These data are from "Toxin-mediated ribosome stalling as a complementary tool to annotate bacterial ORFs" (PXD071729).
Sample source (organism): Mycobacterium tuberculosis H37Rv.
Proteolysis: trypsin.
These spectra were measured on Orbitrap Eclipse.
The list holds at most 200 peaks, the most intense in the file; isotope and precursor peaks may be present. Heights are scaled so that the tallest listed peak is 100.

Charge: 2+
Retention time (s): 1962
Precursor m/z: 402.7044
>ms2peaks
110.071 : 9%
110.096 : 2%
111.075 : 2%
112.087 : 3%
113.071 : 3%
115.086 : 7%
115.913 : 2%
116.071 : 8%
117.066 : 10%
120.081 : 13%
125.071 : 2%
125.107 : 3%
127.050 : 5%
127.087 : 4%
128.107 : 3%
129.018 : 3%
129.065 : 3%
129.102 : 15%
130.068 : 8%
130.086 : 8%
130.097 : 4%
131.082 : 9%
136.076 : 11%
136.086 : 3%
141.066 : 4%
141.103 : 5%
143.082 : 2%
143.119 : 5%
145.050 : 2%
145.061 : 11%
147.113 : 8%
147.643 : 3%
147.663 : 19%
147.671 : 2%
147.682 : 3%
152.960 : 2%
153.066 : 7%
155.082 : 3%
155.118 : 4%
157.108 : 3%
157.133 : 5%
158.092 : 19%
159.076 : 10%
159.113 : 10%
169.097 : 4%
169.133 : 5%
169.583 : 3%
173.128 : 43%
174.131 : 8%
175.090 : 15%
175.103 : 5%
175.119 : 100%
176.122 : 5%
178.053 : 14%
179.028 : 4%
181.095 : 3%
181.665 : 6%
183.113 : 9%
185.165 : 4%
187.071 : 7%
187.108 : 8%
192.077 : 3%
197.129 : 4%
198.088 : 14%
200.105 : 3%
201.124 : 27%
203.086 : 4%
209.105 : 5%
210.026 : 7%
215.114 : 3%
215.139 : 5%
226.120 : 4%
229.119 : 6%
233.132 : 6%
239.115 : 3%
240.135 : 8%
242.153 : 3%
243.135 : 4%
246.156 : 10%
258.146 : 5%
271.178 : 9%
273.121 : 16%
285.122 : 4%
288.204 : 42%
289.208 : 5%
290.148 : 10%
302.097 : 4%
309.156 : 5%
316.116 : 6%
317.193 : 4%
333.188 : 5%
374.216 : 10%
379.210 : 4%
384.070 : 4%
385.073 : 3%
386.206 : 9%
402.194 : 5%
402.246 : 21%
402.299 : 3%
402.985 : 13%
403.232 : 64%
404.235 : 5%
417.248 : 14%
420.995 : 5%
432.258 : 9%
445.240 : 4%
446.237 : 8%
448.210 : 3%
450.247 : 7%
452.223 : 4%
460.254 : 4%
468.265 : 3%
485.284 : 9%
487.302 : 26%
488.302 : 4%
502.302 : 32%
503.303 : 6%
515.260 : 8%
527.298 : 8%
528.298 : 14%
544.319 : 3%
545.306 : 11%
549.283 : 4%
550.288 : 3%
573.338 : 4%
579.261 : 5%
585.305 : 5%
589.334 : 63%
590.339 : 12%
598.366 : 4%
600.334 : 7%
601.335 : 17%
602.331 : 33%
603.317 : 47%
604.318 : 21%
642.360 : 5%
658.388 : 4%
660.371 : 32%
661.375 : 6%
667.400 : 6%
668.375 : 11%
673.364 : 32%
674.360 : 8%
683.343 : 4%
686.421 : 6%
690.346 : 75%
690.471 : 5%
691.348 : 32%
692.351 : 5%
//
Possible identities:
- MADLQAR [very high, 99%]
PTMs: none | Mass error: -2.1 ppm | Bonds covered: 6 of 6 | Precursor neutral mass: 803.394 Da | Stretches of unproven order: none
Interpreted peaks:
175.119  y1
246.156  y2
374.216  y3
487.302  y4
602.331  y5
673.364  y6
203.086  b2
157.108  y1-H2O
158.092  y1-NH3
585.305  y5-NH3
175.090  a2
112.087  immonium R-NH3
176.122  y1 isotope
488.302  y4 isotope